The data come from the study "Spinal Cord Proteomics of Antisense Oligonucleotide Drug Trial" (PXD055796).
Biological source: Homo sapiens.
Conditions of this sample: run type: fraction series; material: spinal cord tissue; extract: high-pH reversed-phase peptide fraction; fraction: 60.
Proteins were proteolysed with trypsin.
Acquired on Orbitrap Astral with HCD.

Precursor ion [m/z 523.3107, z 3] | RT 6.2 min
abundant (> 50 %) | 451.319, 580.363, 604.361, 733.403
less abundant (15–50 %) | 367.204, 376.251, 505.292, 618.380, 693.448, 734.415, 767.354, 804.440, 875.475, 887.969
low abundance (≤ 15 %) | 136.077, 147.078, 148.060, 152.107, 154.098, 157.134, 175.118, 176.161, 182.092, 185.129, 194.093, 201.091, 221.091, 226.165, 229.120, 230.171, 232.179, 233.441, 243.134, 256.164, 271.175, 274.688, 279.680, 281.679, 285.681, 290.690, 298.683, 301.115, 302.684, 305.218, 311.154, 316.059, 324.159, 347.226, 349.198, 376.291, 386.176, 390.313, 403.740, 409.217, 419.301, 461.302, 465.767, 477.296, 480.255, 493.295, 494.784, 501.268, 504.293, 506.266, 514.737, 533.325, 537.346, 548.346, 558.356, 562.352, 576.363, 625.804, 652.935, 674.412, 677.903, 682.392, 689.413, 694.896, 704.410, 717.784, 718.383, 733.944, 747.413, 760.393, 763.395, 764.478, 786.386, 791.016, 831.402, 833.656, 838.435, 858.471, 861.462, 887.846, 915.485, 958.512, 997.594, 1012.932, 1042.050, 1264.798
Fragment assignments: 157.134 = internal AL-CO | 185.129 = internal AL | 226.165 = y1(2+) | 229.120 = internal EV | 243.134 = internal LE | 256.164 = internal AAL | 281.679 = y2-H2O(2+) | 347.226 = y3(2+) | 376.251 = b1 | 451.319 = y1 | 477.296 = a2 | 505.292 = b2 | 562.352 = y2-H2O | 576.363 = a3 | 580.363 = y2 | 604.361 = b3 | 693.448 = y3 | 733.403 = b4 | 764.478 = y4 | 804.440 = b5 | 875.475 = b6
Best match: [+304.2071]-AEVEAALEK[+304.2071]
Probability: 99%
Other possibilities: none close
Mods: a TMTpro tag on the N-terminus and a TMTpro tag on K9
Molecular formula: C57[13C]14H120N12[15N]4O22
Calculated mass: 1566.9114 Da
Precursor error: -0.7 ppm
Intensity explained: 50%
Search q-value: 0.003
Observed mass: 1566.910 Da
Cleavage: one end was not made by the enzyme
Residues the ladder does not order: none